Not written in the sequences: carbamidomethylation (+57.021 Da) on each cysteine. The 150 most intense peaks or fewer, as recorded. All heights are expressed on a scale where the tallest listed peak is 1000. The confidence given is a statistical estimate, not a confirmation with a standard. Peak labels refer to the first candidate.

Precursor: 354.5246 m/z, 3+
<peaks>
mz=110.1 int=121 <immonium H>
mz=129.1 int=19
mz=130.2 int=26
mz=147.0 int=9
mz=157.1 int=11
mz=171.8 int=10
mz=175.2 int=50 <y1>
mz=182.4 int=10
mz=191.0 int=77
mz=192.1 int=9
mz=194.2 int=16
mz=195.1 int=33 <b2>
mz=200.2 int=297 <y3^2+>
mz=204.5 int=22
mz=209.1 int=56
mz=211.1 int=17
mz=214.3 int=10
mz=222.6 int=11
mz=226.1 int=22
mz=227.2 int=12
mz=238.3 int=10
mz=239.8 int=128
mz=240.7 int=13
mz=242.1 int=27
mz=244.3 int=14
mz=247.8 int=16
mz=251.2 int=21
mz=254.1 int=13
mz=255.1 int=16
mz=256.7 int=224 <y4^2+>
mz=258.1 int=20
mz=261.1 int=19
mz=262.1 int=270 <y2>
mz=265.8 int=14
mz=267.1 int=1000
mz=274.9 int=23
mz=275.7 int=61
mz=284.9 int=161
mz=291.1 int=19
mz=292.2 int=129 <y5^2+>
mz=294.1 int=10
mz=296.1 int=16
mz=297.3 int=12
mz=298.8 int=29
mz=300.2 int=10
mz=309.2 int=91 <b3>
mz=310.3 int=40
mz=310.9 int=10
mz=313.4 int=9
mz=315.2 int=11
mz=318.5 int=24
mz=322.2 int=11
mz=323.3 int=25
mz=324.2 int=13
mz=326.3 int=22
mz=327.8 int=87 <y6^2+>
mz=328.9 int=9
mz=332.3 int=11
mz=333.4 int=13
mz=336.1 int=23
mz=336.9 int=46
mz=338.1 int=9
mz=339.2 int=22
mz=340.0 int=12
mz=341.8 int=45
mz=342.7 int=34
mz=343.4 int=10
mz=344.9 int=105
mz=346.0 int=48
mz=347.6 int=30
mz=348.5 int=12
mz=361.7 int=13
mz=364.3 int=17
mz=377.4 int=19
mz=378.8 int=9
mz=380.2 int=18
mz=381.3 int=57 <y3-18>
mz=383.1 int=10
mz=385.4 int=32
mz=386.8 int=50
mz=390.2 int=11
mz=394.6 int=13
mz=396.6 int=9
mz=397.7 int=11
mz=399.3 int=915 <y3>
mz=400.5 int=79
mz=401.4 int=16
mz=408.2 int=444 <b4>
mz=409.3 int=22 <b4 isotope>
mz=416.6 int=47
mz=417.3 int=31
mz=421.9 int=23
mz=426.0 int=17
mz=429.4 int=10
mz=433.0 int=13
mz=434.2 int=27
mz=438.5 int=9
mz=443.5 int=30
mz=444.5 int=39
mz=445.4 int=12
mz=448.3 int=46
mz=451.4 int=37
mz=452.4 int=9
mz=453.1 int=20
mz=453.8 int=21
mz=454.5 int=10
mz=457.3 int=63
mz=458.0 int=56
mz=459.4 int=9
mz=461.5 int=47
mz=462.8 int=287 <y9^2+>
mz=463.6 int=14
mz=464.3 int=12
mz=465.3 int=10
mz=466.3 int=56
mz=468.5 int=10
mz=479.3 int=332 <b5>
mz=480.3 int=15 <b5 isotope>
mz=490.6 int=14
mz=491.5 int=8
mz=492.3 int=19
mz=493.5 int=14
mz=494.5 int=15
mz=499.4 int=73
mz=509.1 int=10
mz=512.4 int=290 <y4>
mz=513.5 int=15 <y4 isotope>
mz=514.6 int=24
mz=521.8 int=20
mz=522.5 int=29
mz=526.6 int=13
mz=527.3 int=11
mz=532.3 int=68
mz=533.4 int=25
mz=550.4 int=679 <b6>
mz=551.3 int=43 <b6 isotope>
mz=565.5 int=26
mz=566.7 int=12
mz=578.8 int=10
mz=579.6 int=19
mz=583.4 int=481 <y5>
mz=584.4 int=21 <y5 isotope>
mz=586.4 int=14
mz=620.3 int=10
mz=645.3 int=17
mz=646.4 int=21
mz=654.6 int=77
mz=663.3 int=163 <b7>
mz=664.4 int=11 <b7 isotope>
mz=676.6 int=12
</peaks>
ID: HGNVAALHSR
Certainty: secure
Backbone bonds with an ion: 9 of 9
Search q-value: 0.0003
Source protein: Acetyl-CoA carboxylase 1 (ACC1, Q8S6N5)
Location: 282-291
Organism: Oryza sativa
Measured neutral mass: 1060.552 Da
Residues whose order the peaks leave open: none

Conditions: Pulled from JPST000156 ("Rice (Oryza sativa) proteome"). Species: Oryza sativa. The digest was prepared with trypsin. Acquired on LTQ Orbitrap. Fragment m/z values are accurate only to about 0.5.